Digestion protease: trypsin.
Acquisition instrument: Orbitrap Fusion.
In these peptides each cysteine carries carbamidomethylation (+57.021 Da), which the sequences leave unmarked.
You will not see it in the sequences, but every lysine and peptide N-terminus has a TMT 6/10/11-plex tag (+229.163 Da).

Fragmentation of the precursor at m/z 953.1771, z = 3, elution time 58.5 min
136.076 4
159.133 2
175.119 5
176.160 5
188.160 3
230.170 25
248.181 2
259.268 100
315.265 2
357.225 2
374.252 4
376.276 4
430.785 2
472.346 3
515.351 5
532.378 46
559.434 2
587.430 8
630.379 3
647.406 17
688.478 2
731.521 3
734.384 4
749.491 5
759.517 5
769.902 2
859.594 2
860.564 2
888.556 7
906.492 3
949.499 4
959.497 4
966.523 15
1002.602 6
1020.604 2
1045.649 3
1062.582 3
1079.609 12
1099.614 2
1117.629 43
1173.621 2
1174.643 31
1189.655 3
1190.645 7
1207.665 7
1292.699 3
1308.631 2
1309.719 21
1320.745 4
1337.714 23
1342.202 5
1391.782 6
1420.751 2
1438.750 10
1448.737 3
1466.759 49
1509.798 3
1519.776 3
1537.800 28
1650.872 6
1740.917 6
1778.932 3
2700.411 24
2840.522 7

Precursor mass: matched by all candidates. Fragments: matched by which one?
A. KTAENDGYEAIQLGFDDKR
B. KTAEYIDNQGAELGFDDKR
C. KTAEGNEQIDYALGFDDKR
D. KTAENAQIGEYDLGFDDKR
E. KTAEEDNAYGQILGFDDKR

Answer: A (KTAENDGYEAIQLGFDDKR). The b and y ion matches total 21 for A, 11 for B, 11 for C, 12 for D and 13 for E.

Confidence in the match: 99%
Explained peaks: 136.076 Imm-Y | 175.119 y_1 | 230.170 tag ion | 515.351 y_2-NH3 | 532.378 y_2 | 559.434 a_1 | 587.430 b_1 | 630.379 y_3-NH3 | 647.406 y_3 | 688.478 b_2 | 731.521 a_3 | 759.517 b_3 | 860.564 a_4 | 888.556 b_4 | 949.499 y_6-NH3 | 966.523 y_6 | 1002.602 b_5 | 1062.582 y_7-NH3 | 1079.609 y_7 | 1099.614 b_6-H2O | 1117.629 b_6 | 1174.643 b_7 | 1189.655 y_8-H2O | 1190.645 y_8-NH3 | 1207.665 y_8 | 1309.719 a_8 | 1320.745 y_9 | 1337.714 b_8 | 1391.782 y_10 | 1448.737 b_9-H2O | 1466.759 b_9 | 1509.798 a_10 | 1519.776 b_10-H2O | 1537.800 b_10 | 1650.872 b_11 | 1740.917 y_13 | 1778.932 b_12